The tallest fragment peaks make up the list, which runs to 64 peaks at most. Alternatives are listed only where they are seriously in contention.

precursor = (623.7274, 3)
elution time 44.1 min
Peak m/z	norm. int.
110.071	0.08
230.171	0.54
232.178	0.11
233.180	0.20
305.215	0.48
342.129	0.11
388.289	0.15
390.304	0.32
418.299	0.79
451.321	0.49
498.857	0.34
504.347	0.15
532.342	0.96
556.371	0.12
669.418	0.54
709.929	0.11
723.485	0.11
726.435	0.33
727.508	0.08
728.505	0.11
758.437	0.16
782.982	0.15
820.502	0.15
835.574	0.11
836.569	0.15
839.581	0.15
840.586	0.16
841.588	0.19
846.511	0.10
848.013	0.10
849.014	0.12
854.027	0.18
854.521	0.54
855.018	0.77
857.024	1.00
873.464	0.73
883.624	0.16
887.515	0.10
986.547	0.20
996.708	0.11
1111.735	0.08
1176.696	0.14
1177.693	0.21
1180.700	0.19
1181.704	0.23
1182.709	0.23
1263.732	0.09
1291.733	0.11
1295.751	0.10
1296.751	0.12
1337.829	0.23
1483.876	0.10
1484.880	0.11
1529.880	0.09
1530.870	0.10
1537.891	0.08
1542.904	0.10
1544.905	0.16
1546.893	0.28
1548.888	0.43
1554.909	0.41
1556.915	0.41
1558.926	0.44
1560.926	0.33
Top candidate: [+304.2071]-LNPEDIK[+304.2071]K[+304.2071]
Match confidence: high, 99%
Mods: a TMTpro tag on the N-terminus, a TMTpro tag on K7 and a TMTpro tag on K8 | Chemical formula: C66[13C]21H148N14[15N]6O23 | Error: +2.7 ppm | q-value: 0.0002 | Protein: ATP-citrate synthase (ACLY, P53396) | Residues: 160-167 | Taxon: Homo sapiens | Observed mass: 1868.160 Da | Order not fixed by the main ion series: P3-E4
Fragment matches: y1 +K[+304.2071] = 451.32, y2 +K[+304.2071] = 883.62, y3 +I = 996.71, y3^2+ = 498.86, y4 +D = 1111.74, y4^2+ = 556.37, y6 +PE = 1337.83, y6^2+ = 669.42, y7^2+ +N = 726.44, b1 +[+304.2071]-L = 418.30, b2 +N = 532.34, b4 +PE = 758.44, b5 +D = 873.46, b6 +I = 986.55, b7^2+ +K[+304.2071] = 709.93, a1 = 390.30, a2 = 504.35, int(PED) = 342.13, int(PEDIK[+304.2071]) = 887.52, cleaved tag = 305.22

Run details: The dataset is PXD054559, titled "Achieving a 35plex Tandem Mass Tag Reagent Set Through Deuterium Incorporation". Sample: Homo sapiens. Conditions of this sample: material: cells. Proteolytic enzyme: trypsin. Fragmentation type: HCD.